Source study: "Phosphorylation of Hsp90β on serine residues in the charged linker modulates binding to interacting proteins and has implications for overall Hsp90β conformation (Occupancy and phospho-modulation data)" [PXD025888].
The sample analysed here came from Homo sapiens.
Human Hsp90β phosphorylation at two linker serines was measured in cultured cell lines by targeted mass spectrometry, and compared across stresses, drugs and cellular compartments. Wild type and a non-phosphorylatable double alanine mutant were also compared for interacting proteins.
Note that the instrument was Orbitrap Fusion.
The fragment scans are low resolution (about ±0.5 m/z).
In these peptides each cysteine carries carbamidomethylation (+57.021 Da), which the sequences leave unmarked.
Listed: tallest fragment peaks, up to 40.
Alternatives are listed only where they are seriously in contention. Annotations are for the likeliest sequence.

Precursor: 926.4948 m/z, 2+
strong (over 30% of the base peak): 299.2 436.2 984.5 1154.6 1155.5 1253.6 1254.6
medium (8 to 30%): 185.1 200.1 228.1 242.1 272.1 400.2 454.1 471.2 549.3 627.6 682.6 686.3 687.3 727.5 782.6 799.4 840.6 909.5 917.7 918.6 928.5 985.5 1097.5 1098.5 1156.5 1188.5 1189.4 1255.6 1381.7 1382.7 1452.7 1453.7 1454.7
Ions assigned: 185.1 is y1 +R(+10.01); 242.1 is y2 +G; 299.2 is y3 +G; 436.2 is y4 +H; 549.3 is y5 +L; 686.3 is y6 +H; 799.4 is y7 +L; 984.5 is y9 +GQ; 1097.5 is y10 +L; 1154.6 is y11 +G; 1253.6 is y12 +V; 627.6 is y12(2+); 1381.7 is y13 +Q; 1452.7 is y14 +A; 840.6 is y16(2+) +VQ; 272.1 is b3 +GDV; 400.2 is b4 +Q; 471.2 is b5 +A; 909.5 is y8-H2O; 454.1 is b5-NH3; 917.7 is parent-H2O(2+); 687.3 is y6 isotope; 985.5 is y9 isotope; 1098.5 is y10 isotope; 1155.5 is y11 isotope; 1254.6 is y12 isotope; 1382.7 is y13 isotope; 1453.7 is y14 isotope
Candidate peptides: {"GDVQAQVGLGQLHLHGGR(+10.01)": 0.99}
Explained intensity: 83% | Cleavages seen: 15 of 17 | Protein match: Protein sel-1 homolog 1 (SEL1L, Q9UBV2) | Taxon: Homo sapiens | Residues whose order the peaks leave open: G1-D2, G10-Q11